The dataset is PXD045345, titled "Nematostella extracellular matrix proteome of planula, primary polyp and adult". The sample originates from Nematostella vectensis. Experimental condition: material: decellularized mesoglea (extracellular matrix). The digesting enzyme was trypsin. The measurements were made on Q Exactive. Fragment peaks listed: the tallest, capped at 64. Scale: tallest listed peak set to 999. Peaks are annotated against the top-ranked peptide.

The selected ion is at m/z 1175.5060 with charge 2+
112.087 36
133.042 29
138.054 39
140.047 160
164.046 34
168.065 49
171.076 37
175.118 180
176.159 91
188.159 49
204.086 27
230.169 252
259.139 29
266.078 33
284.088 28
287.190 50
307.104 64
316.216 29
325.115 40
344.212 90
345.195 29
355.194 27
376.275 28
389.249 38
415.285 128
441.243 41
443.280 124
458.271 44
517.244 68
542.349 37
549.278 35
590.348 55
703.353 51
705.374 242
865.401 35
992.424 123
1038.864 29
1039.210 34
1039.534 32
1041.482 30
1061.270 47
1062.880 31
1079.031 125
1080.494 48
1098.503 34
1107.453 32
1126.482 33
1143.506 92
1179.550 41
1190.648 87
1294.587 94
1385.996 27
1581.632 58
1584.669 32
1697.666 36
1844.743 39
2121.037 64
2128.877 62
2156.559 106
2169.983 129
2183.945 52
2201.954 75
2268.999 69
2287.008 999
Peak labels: 230.169 is tag ion; 705.374 is b5; 175.118 is y1; 415.285 is a3; 443.280 is b3; 992.424 is y8-CH4SO; 1294.587 is b10; 1143.506 is precursor-CH4SO^2; 344.212 is b2; 1581.632 is y13-CH4SO; 590.348 is b4; 703.353 is y6-CH4SO; 287.190 is b1; 1080.494 is b8; 389.249 is y3; 112.087 is Imm-R-NH3; 549.278 is y4; 865.401 is b6; 1107.453 is y9-CH4SO; 259.139 is y2-NH3; 133.042 is Imm-C(cam); 316.216 is a2
Best candidate: [TMT6plex]-GGVFDC[Carbamidomethyl]TNVDC[Carbamidomethyl]EAM[Oxidation]C[Carbamidomethyl]LTR (0.99)
Molecular formula: C91[13C]4H153N26[15N]O34S4
Backbone bonds with an ion: 11 of 17
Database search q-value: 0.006
Stretches of unproven order: T7-N8, V9-D10, C11-M14, L16-T17